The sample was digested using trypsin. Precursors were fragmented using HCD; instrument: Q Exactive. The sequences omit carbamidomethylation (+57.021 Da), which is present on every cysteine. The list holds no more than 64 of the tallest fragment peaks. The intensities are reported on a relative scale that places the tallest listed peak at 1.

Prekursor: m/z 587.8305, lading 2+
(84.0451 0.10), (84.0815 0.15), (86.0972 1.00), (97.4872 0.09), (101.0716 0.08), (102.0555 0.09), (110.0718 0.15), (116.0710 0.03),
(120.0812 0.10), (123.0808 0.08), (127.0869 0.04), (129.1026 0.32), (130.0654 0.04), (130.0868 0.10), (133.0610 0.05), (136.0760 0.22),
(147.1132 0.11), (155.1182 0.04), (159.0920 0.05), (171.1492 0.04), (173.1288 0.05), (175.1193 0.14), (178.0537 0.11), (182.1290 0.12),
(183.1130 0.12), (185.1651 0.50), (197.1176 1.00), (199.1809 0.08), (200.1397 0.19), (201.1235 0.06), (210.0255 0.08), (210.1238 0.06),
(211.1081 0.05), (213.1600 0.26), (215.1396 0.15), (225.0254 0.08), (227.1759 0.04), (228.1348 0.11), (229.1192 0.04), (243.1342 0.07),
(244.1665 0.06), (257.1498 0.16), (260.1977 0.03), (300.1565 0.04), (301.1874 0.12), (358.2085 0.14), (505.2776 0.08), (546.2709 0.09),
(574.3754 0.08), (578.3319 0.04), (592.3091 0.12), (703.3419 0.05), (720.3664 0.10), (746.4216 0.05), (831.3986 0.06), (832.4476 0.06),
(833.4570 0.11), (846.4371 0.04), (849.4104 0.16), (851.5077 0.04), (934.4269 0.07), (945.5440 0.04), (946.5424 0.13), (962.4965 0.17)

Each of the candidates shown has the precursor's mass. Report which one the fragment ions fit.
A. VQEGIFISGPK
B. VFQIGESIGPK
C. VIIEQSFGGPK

C
b and y ion matches: 4 for A, 3 for B and 10 for C.

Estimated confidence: very high
Peaks accounted for:
- 84.0451: imm. E-H2O
- 84.0815: imm. K-NH3
- 86.0972: imm. L/I
- 101.0716: imm. Q
- 102.0555: imm. E
- 120.0812: imm. F
- 129.1026: y1-H2O
- 130.0868: y1-NH3
- 147.1132: y1
- 185.1651: a2
- 213.1600: b2
- 244.1665: y2
- 301.1874: y3
- 358.2085: y4
- 505.2776: y5
- 592.3091: y6
- 703.3419: y7-NH3
- 720.3664: y7
- 831.3986: y8-H2O
- 849.4104: y8
- 962.4965: y9